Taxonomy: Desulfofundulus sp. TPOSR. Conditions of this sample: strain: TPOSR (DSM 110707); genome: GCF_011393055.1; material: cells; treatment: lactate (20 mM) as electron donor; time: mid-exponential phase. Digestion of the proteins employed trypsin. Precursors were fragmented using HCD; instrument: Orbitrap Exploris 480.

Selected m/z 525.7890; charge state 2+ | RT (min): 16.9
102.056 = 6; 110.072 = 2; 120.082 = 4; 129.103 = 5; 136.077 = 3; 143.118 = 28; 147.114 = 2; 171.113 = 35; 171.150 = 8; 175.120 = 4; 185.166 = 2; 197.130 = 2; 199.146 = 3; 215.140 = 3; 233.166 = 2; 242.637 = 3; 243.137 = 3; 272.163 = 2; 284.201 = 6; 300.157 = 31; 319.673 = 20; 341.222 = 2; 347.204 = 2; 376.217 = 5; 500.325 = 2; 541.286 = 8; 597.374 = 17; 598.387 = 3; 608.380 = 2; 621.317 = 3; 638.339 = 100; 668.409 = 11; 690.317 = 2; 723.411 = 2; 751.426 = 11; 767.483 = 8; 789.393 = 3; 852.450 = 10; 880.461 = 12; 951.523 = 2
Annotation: 102.056 is E immonium, 110.072 is H immonium, 143.118 is a2, 171.113 is b2, 175.120 is y1, 215.140 is int(LE-CO), 243.137 is int(LE), 272.163 is a3, 300.157 is b3, 319.673 is y6++, 347.204 is y3, 376.217 is y7++, 541.286 is y5, 621.317 is y6-NH3, 638.339 is y6, 751.426 is y7, 880.461 is y8
Plausible peptides:
1. GLELPGHTAR, high
Theoretical neutral mass: 1049.5618 Da; Error: +1.6 ppm; Bond coverage: 6 of 9; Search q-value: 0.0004; Protein match: Aldehyde ferredoxin oxidoreductase (GFC01_00380, A0A6N7ILA7)